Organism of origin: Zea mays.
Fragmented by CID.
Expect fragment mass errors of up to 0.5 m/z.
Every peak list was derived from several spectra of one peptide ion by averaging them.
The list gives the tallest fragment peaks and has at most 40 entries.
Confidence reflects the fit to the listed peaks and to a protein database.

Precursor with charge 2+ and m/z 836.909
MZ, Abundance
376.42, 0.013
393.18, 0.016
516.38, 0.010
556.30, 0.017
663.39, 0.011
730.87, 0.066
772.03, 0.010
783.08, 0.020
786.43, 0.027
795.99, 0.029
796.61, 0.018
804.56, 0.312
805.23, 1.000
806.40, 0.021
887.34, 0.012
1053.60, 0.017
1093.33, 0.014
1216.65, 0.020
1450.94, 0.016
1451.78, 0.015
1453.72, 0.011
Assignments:
786.43	b4+
556.30	b2+
Candidates:
  [TMT6plex]-YYTEC[Carbamidomethyl]FGM[Oxidation]K[TMT6plex]: 0.90
Modifications: a TMT 6/10/11-plex tag on the N-terminus, carbamidomethylation on C5, oxidation on M8 and a TMT 6/10/11-plex tag on K9; Monoisotopic mass: 1671.8042 Da; Share of listed intensity explained: 3%; Bonds covered: 2 of 8; Residues whose order the peaks leave open: Y1-Y2, T3-E4, C5-K9